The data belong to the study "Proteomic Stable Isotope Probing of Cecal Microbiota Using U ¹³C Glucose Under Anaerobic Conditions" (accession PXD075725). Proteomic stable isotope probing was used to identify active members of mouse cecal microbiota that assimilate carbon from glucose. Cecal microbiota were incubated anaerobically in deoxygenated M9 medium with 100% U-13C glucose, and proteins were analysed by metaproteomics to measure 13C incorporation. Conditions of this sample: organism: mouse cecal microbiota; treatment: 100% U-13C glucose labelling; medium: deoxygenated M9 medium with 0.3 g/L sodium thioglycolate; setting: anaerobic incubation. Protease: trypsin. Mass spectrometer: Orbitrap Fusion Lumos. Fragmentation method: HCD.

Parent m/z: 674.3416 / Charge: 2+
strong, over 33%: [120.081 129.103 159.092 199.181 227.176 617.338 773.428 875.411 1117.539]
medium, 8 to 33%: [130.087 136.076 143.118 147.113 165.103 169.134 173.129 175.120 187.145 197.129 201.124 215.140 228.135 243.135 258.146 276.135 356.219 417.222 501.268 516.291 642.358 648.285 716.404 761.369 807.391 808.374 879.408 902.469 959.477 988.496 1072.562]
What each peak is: 147.113 (y1 +K); 808.374 (y7); 879.408 (y8 +A); 129.103 (y1-H2O); 130.087 (y1-NH3); 258.146 (y2-H2O); 143.118 (a2)
Proposed peptide: LGLNAAMMQAAEK, probability 0.90
Elemental formula: C56H98N16O18S2
Calculated mass: 1346.6686 Da
Precursor error: +0.0 ppm
Explained intensity: 14%
Backbone bonds with an ion: 3 of 12
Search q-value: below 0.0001
Precursor neutral mass: 1346.669 Da
Residues whose order the peaks leave open: L1-A5, M7-E12